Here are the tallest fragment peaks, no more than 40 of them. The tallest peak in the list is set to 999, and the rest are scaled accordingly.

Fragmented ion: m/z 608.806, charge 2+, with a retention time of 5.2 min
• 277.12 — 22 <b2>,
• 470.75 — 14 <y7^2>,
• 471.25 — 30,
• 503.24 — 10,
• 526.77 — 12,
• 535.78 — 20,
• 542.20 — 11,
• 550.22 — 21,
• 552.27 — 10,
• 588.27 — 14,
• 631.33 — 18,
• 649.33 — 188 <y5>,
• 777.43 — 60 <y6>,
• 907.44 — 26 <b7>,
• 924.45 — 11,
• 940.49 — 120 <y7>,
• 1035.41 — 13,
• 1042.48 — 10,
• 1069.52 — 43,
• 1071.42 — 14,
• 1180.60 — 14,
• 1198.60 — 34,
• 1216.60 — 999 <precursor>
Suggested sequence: FEYKPNQYK - very strong
PTMs: none | Elemental formula: C58H81N13O16 | Calculated monoisotopic mass: 1215.5924 Da | Intensity explained: 83% | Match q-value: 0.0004 | Precursor neutral mass: 1215.597 Da | Residues the ladder does not order: F1-E2, P5-Q7, Y8-K9

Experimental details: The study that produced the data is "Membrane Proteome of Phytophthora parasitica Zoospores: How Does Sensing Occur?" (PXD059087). Organism: Phytophthora nicotianae. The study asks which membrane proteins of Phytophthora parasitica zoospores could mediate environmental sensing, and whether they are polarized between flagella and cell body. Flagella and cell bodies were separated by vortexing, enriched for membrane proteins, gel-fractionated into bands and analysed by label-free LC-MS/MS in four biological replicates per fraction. Sample conditions: material: zoospore flagella membrane fraction; time: zoospore stage; medium: V8 liquid medium, then 2% water agar for 7 days, zoospores released in water; extract: membrane-enriched (Mem-PER), SDS-PAGE gel band in-gel tryptic digest. Proteolysis was carried out with trypsin. MS used: timsTOF Pro.